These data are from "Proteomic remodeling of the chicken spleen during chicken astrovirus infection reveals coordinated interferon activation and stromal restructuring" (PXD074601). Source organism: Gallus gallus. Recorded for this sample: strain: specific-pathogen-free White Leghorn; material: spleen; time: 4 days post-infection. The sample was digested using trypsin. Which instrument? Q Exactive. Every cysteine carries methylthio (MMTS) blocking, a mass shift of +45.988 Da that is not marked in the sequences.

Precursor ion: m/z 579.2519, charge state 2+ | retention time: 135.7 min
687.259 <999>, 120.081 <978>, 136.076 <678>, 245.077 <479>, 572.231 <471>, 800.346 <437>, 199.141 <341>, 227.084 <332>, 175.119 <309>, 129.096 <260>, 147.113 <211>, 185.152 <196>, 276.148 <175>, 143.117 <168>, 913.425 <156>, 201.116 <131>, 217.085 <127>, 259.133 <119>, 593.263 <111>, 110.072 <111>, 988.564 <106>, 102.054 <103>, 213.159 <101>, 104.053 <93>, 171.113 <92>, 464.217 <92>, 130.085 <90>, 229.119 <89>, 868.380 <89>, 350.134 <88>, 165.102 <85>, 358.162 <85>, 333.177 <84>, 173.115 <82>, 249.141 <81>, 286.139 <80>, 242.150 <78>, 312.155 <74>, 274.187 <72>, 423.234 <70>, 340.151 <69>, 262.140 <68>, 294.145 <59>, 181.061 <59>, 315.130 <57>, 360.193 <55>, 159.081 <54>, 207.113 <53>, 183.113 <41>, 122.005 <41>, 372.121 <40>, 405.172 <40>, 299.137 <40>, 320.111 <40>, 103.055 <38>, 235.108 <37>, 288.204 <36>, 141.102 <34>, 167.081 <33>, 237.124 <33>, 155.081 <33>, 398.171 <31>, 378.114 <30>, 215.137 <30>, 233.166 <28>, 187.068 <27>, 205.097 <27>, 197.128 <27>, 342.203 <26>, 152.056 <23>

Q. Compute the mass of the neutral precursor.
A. Applying (m/z − 1.00728) × 2 yields 1156.489 Da.

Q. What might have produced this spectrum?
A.
1) EDLIDCFTR [very strong, 99%]

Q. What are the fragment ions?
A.
mz,ion
102.05,a1
120.08,immonium F
175.12,y1
217.09,a2
229.12,int DL
245.08,b2
340.15,b3-H2O
342.20,int DLI
358.16,b3
378.11,int IDC
423.23,y3
572.23,y4
687.26,y5
800.35,y6
913.43,y7